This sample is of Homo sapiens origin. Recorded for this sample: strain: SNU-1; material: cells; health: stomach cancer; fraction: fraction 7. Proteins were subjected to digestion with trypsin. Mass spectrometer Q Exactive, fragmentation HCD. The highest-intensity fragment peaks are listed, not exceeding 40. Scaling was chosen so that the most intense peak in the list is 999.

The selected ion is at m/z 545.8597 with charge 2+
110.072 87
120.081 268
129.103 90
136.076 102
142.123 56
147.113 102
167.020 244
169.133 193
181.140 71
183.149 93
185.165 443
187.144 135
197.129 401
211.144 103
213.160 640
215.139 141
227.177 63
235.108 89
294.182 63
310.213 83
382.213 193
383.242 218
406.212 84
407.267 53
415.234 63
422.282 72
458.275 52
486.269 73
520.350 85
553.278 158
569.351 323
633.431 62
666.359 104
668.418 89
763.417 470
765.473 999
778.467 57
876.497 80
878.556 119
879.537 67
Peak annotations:
y7	765.47
b2	213.16
a2	185.17
internal PV	197.13
y5	569.35
F immonium	120.08
y7(2+)	383.24
internal PV-28	169.13
y8	878.56
internal IP	211.14
internal IP-28	183.15
y6	668.42
internal IPV	310.21
y4	422.28
y1	181.14
internal PVFA	415.23
internal LI	227.18
Match: VLIPVFALGR[+6.0201]
Chance of being right: 0.99
Could also be: none found
PTMs: a heavy SILAC label on R10
Precursor error: +3.9 ppm
From protein: Integrator complex subunit 11 (INTS11, Q5TA45)
Location: 235-244
Taxon: Homo sapiens
Neutral mass: 1089.705 Da